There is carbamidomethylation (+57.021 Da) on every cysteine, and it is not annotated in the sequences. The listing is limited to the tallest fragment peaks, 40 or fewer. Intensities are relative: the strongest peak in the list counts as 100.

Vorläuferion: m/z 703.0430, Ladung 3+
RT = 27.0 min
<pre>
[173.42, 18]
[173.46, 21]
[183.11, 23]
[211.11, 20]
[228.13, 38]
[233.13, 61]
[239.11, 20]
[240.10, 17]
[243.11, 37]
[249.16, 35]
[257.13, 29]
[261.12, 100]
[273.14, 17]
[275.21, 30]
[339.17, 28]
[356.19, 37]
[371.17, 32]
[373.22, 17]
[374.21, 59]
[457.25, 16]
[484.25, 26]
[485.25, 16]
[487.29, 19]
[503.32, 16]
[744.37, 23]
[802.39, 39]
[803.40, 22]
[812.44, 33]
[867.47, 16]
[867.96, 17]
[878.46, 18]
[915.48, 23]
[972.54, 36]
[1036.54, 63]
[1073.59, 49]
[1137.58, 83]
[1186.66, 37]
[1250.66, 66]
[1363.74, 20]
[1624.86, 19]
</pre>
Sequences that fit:
1. INQQPYILTGTDM[Oxidation]IEVKK: 99%
Elemental formula: C93H155N23O30S
Theoretical neutral mass: 2106.1031 Da
Error: +1.9 ppm
Matched intensity: 78%
Bonds covered: 10 of 17
From protein: Efflux ABC transporter, permease protein (HMPREF0397_0848, D5RCB3)
Location: 101-118
Taxon: Fusobacterium nucleatum
Observed mass: 2106.107 Da
Order taken from the database: I1-N2, P5-Y6, G10-T11, D12-I14, E15-V16
Peak assignments:
275.21	y_2
503.32	y_4
878.46	y_7
1036.54	y_9
1137.58	y_10
1250.66	y_11
1363.74	y_12
812.44	y_14++
228.13	b_2
356.19	b_3
484.25	b_4
744.37	b_6
373.22	y_6-H2O++
972.54	y_9-CH4SO
1073.59	y_10-CH4SO
1186.66	y_11-CH4SO
867.47	y_15-H2O++
867.96	y_15-NH3++
211.11	b_2-NH3
339.17	b_3-NH3
233.13	PY-CO internal
243.11	NQ internal
257.13	QQ internal
261.12	PY internal
371.17	NQQ internal
374.21	PYI internal
487.29	PYIL internal

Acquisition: Species of origin: Fusobacterium nucleatum subsp. nucleatum ATCC 23726. Conditions of this sample: strain: ATCC 23726. Proteins were digested with trypsin. Spectra from Orbitrap Fusion, fragmentation method HCD.